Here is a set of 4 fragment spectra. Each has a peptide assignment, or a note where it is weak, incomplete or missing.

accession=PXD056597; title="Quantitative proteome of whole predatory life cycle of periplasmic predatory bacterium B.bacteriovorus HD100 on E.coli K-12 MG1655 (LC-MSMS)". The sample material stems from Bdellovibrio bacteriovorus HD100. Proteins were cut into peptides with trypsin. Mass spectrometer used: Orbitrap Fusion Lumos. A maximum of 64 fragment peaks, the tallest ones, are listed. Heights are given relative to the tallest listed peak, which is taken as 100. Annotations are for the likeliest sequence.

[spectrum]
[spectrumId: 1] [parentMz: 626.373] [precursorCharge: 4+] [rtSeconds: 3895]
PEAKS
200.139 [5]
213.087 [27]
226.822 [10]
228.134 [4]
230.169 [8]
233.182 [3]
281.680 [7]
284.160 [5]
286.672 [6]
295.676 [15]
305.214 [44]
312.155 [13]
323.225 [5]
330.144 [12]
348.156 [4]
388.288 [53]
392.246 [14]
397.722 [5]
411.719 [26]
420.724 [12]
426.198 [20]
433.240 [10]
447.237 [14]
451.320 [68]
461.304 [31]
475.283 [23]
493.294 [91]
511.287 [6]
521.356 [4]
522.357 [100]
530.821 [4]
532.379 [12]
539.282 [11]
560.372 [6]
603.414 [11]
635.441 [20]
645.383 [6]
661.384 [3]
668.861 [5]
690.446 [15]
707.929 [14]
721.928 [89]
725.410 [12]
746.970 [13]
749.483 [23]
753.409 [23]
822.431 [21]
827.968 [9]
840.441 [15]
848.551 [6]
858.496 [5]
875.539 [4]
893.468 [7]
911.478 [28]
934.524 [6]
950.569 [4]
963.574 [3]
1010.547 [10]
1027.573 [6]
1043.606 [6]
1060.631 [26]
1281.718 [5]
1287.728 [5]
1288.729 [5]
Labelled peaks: y1+ (451.320), y2+ (522.357), y3+ (635.441), y4+ (749.483), y5+ (848.551), y6+ (963.574), y7+ (1060.631), y7++ (530.821), y8++ (746.970), y11++ (875.539), b1+ (392.246), b2+ (493.294), b4+ (753.409), b5+ (840.441), b6+ (911.478), b7+ (1010.547), b8++ (721.928), b10++ (827.968), b12++ (934.524), y7-NH3+ (1043.606), b2-H2O+ (475.283), b5-H2O+ (822.431), b6-H2O+ (893.468), a4+ (725.410), internal NL-CO (200.139), internal PD (213.087), internal NL (228.134), internal PDV (312.155), internal PYS-H2O (330.144), internal PYS (348.156), internal PDVN (426.198), internal VK[TMTpro] (532.379), internal PDVNL (539.282), internal AVK[TMTpro] (603.414), internal SAVK[TMTpro] (690.446), internal PYSAVK[TMTpro] (950.569), whole tag (305.214)
Hits:
  [TMTpro]-STPYSAVK[TMTpro]PDVNLAK[TMTpro] - 99%
Monoisotopic mass: 2501.4675 Da | Cleavages seen: 13 of 14 | Taxon: Bdellovibrio bacteriovorus | Residues the ladder does not order: P3-Y4

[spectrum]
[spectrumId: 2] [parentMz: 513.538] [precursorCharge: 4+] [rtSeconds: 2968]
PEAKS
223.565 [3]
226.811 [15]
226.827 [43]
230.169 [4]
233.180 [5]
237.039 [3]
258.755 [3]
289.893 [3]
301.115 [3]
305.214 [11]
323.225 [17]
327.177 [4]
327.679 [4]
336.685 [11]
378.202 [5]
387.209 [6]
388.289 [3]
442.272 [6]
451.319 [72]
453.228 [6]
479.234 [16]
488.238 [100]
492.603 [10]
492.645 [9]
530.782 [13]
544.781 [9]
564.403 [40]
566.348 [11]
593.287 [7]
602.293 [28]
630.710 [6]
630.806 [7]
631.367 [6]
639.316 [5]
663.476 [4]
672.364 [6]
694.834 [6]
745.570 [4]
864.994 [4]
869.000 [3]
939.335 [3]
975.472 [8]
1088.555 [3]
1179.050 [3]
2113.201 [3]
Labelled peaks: y1+ (451.319), y2+ (564.403), y3+ (663.476), b1+ (442.272), b3+ (672.364), b3++ (336.685), b4++ (387.209), b6+ (975.472), b6++ (488.238), b7+ (1088.555), b7++ (544.781), b8++ (602.293), b9++ (630.806), b10++ (694.834), b3-H2O++ (327.679), b4-H2O++ (378.202), b6-H2O++ (479.234), b8-H2O++ (593.287), internal DGQ (301.115), whole tag (305.214)
Hits:
  [TMTpro]-HTETSDIDGQVIK[TMTpro] - 99%
Monoisotopic mass: 2050.1192 Da | Cleavages seen: 10 of 12 | Taxon: Bdellovibrio bacteriovorus | Residues the ladder does not order: T2-E3, S5-D6

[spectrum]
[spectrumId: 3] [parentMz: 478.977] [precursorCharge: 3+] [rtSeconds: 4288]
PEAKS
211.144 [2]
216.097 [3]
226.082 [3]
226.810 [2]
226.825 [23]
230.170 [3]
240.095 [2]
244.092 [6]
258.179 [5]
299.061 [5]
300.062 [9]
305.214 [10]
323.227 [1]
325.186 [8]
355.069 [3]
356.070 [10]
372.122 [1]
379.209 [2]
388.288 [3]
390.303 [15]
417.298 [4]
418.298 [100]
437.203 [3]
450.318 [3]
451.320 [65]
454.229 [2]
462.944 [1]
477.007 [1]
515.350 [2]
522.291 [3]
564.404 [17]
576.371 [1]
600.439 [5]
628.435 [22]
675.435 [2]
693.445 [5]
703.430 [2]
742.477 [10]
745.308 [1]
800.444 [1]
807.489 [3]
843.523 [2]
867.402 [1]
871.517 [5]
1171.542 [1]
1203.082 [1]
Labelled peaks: y1+ (451.320), y2+ (564.404), y3+ (693.445), y4+ (807.489), b1+ (418.298), b2+ (515.350), b3+ (628.435), b4+ (742.477), b5+ (871.517), y3-H2O+ (675.435), a1+ (390.303), a3+ (600.439), a5+ (843.523), internal PL (211.144), internal NE-CO (216.097), internal NE-H2O (226.082), internal NE (244.092), internal PLN (325.186), internal PLNE (454.229), whole tag (305.214)
Hits:
  [TMTpro]-IPLNEIK[TMTpro] - 50%
  [TMTpro]-LPLNELK[TMTpro] - 50%

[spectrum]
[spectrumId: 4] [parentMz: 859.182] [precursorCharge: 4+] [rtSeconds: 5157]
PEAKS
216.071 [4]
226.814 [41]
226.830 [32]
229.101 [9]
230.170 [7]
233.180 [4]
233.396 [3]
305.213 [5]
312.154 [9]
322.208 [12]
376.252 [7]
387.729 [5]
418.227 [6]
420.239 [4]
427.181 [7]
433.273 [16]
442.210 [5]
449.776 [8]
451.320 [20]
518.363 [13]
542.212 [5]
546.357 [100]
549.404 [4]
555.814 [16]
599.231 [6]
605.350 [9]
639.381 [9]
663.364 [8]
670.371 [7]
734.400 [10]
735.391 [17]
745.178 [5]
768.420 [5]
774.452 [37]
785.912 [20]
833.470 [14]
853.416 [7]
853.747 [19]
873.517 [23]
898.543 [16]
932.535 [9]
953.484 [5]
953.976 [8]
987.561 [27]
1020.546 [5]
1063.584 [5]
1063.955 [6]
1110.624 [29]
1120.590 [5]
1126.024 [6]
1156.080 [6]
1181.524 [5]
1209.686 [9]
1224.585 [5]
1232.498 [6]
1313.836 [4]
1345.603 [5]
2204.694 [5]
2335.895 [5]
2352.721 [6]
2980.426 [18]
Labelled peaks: y5+ (898.543), y5++ (449.776), y7+ (1110.624), y7++ (555.814), y8+ (1209.686), y8++ (605.350), y10++ (735.391), y11++ (785.912), y14++ (953.484), y17++ (1126.024), b1+ (376.252), b2+ (433.273), b3+ (546.357), b5+ (774.452), b6+ (873.517), b7+ (987.561), a3+ (518.363), internal PM (229.101), internal PVD (312.154), internal PVDD (427.181), internal PMVN (442.210), internal PVDDD (542.212), internal PVDDDG (599.231), whole tag (305.213)
Hits:
  [TMTpro]-AGIPMVNPVDDDGMFTMEVPDYAGK[TMTpro]R - 99%
Monoisotopic mass: 3432.7013 Da | Cleavages seen: 13 of 25 | Taxon: Bdellovibrio bacteriovorus | Residues the ladder does not order: P4-M5, P8-V9, G13-F15, M17-E18, P20-D21, Y22-R26